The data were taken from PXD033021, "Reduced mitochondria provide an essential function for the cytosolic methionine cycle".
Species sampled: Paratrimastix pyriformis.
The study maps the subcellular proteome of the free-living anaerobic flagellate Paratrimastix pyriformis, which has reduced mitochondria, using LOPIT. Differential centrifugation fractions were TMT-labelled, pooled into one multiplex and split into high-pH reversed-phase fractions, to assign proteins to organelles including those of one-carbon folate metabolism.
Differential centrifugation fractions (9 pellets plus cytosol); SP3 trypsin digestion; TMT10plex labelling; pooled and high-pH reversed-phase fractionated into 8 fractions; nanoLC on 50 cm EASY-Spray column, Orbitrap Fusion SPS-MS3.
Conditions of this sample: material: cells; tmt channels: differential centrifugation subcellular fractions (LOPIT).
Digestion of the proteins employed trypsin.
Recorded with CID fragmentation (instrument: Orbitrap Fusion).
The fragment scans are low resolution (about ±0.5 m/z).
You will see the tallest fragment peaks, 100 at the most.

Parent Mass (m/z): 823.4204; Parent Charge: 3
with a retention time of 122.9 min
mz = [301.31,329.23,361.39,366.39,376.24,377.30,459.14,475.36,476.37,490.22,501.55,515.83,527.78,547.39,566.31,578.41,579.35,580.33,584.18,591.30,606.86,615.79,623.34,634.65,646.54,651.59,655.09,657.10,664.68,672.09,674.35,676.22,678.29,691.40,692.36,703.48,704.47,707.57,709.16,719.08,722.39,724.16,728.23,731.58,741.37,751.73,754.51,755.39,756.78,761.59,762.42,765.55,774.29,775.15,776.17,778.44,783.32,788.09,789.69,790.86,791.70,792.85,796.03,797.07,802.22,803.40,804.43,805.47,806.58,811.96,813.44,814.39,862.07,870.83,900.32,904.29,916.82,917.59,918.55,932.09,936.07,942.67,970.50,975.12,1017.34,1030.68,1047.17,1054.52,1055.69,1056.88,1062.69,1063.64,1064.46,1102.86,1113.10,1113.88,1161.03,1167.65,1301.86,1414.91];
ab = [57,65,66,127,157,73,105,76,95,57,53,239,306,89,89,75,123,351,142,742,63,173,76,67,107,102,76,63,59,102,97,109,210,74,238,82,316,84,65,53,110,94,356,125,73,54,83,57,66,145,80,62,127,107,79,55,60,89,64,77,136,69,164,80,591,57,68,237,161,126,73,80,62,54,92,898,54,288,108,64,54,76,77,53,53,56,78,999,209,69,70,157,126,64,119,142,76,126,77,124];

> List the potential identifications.
(tmt)-QLLM(ox)ADIEAALPGSHADEWR
Confidence in the match: 99%

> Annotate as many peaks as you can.
490.22 = y3+, 527.78 = y9++, 566.31 = b3-H2O+, 580.33 = y16+++ or b8++, 584.18 = y10++ or b3+, 651.59 = b10++, 676.22 = y5+, 704.47 = y19+++, 802.22 = b5+, 803.40 = b5+ isotope, 813.44 = y6+, 900.32 = y7+, 917.59 = b6+, 918.55 = b6+ isotope, 1030.68 = b7+, 1054.52 = y9+ or b18++, 1167.65 = y10+, 1414.91 = b11+

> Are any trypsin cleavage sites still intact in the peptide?
It has none.